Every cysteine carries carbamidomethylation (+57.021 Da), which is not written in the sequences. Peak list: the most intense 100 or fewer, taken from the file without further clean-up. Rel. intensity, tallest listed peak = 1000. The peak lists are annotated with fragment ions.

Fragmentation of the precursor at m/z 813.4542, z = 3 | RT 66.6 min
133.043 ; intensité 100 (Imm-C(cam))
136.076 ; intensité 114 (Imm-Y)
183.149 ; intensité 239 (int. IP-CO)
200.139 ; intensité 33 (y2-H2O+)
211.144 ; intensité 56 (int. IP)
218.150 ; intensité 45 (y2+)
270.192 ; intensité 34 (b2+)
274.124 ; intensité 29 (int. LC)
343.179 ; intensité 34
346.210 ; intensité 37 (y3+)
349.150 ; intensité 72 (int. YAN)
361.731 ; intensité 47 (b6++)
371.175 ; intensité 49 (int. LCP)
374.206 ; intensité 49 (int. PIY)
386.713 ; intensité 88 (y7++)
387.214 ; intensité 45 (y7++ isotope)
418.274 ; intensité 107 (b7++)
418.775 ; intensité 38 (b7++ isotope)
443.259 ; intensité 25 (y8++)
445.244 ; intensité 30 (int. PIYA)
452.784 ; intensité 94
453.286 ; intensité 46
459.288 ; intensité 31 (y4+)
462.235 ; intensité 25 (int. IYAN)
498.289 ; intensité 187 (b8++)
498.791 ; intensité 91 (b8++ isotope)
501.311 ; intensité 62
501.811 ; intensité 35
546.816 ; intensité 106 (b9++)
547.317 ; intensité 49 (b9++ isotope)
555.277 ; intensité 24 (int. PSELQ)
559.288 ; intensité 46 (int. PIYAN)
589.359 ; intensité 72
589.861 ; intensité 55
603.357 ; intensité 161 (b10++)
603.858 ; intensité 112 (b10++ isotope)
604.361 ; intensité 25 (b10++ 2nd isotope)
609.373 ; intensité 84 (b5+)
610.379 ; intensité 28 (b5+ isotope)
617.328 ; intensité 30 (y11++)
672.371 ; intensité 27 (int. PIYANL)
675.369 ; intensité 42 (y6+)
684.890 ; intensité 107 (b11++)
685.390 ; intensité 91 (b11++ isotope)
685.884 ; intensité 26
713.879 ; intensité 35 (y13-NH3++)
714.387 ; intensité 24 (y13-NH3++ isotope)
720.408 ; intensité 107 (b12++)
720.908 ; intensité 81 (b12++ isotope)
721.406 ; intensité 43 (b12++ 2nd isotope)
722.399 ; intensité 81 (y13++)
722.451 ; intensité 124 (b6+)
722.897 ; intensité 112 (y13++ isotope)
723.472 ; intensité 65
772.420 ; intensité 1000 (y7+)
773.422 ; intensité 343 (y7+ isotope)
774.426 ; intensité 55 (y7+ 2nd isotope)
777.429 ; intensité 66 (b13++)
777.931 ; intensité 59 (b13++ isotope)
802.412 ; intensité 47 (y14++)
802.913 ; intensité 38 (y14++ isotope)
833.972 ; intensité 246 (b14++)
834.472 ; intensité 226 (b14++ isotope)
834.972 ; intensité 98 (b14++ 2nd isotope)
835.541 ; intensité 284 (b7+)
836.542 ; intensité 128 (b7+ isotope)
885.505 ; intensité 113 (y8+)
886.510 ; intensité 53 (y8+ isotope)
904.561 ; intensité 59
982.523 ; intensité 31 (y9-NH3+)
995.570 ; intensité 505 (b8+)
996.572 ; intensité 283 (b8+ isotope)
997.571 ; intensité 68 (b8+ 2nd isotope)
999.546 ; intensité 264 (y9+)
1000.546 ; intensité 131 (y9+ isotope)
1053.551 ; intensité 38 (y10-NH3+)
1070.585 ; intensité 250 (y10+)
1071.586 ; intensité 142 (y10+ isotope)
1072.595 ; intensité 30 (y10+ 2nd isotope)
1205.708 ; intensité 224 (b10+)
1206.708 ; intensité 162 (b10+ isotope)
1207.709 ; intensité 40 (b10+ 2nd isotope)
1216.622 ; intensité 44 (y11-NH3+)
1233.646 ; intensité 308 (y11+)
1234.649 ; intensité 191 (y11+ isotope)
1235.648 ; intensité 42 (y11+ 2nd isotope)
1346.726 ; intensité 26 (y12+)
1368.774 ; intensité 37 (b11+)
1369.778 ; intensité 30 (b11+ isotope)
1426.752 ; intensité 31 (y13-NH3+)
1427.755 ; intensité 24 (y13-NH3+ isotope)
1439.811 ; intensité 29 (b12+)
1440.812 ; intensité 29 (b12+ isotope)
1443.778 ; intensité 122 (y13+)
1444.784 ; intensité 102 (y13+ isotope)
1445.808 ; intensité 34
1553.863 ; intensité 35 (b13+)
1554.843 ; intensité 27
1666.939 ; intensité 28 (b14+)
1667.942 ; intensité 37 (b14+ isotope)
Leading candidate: RIPEIILCPIYANLPSELQAK (0.99)
Error: +0.2 ppm | Share of listed intensity explained: 94% | Bond coverage: 15 of 20 | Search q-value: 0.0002 | Protein: Pre-mRNA-splicing factor ATP-dependent RNA helicase-like protein cdc28 (cdc28, Q10752) | Position in protein: 657-677 | Neutral mass: 2437.341 Da | Stretches of unproven order: R1-I2, P3-I5, S16-E17, A20-K21

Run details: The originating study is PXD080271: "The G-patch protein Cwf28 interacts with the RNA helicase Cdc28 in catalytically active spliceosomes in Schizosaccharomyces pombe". This sample is of Schizosaccharomyces pombe origin. Proteolysis: trypsin. Acquired on LTQ Orbitrap Elite with HCD.